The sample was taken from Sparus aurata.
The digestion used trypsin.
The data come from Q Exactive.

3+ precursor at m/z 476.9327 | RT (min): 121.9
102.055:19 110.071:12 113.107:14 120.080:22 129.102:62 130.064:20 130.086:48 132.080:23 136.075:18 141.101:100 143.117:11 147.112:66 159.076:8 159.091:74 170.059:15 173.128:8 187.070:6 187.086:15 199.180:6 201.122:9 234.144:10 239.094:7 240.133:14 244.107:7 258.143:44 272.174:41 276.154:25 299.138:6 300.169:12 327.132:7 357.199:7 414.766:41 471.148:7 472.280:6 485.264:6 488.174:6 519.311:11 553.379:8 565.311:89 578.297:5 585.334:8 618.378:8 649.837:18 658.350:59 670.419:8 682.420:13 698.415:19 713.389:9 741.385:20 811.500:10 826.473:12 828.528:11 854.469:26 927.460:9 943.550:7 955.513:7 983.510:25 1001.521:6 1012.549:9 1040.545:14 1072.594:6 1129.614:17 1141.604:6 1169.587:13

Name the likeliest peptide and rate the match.
IWGEDLRGLIEK
Chance of being right: 99%

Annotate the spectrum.
ion	m/z
y10²⁺	565.311
imm(W)	159.091
y1	147.112
y1-H2O	129.102
y11²⁺	658.350
y1-NH3	130.086
y2-H2O	258.143
y7²⁺	414.766
a2	272.174
y2	276.154
y6-NH3	698.415
imm(E)	102.055
y11-NH3²⁺	649.837
y10	1129.614
b9	1040.545
b2	300.169
y7	828.528
y7-NH3	811.500
b8	927.460
a9	1012.549
internal GE-CO	159.076
y8	943.550
internal WG	244.107
internal GE	187.070
internal WGED	488.174
y8²⁺	472.280
y9	1072.594

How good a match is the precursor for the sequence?
We calculate m/z 476.9330, so the error is -0.7 ppm.

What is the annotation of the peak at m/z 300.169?
At m/z 300.169 the ion is b2, which denotes the first 2 residues (IW), charge 1+.